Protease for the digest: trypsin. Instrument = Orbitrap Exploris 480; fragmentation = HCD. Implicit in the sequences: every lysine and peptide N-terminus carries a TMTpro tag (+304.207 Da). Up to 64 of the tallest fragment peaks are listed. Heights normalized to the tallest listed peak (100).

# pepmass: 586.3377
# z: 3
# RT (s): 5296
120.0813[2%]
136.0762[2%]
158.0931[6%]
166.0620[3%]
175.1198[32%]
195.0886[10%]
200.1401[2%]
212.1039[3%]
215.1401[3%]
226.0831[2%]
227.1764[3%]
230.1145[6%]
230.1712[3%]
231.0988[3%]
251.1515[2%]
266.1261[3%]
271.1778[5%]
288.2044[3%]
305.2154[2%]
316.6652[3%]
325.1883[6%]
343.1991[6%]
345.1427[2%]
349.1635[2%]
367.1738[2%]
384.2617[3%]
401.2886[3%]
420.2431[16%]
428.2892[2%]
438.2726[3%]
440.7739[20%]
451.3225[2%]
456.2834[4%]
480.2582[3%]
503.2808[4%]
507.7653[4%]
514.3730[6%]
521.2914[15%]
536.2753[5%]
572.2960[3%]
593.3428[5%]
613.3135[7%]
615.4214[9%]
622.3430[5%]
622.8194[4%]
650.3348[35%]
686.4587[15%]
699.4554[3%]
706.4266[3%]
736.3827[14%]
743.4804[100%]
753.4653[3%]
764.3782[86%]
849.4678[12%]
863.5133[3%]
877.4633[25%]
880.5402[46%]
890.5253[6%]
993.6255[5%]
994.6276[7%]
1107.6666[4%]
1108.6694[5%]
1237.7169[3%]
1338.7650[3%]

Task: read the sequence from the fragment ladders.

Neutral mass 1755.991 Da (precursor m/z 586.3377, 3+).

y series, read from the C-terminus, beginning at water plus a proton (19.018):
y1 175.1198: +156.1020 = R
y2 288.2044: +113.0846 = L/I
y3 401.2886: +113.0842 = L/I
y4 514.3730: +113.0844 = L/I
y5 615.4214: +101.0484 = T
y6 686.4587: +71.0373 = A
y7 743.4804: +57.0217 = G
y8 880.5402: +137.0598 = H
y9 993.6255: +113.0853 = L/I
y10 1107.6666: +114.0411 = N
Subtracting the last y ion from MH+: 649.33 = a gap, not read here

b-ion ladder, read starting at the N-terminus, from a single proton (1.007):
b1 420.2431: +419.2358 = D with the terminal +304.21
b2 521.2914: +101.0483 = T
b3 650.3348: +129.0434 = E
b4 764.3782: +114.0434 = N
b5 877.4633: +113.0851 = L/I

Spectrum assigned to DTENIHGATLLLR (calc. 1755.980 Da). Note that the steps do not separate L from I.

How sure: very high
Peak labels: 158.0931 [y(1)-NH3] | 175.1198 [y(1)] | 195.0886 [internal HG] | 212.1039 [internal GAT-H2O] | 215.1401 [internal TL] | 227.1764 [internal LL] | 230.1145 [internal GAT] | 231.0988 [internal TE] | 251.1515 [internal IH] | 266.1261 [internal HGA] | 271.1778 [y(2)-NH3] | 288.2044 [y(2)] | 305.2154 [cleaved tag] | 343.1991 [internal GATL] | 345.1427 [internal TEN] | 367.1738 [internal HGAT] | 384.2617 [y(3)-NH3] | 401.2886 [y(3)] | 420.2431 [b(1)] | 440.7739 [y(8)++] | 503.2808 [b(2)-H2O] | 507.7653 [b(6)++] | 514.3730 [y(4)] | 521.2914 [b(2)] | 536.2753 [b(7)++] | 613.3135 [b(9)-H2O++] | 615.4214 [y(5)] | 622.3430 [a(3)] | 650.3348 [b(3)] | 686.4587 [y(6)] | 736.3827 [a(4)] | 743.4804 [y(7)] | 764.3782 [b(4)] | 849.4678 [a(5)] | 863.5133 [y(8)-NH3] | 877.4633 [b(5)] | 880.5402 [y(8)] | 993.6255 [y(9)] | 994.6276 [y(9) isotope] | 1107.6666 [y(10)] | 1108.6694 [y(10) isotope]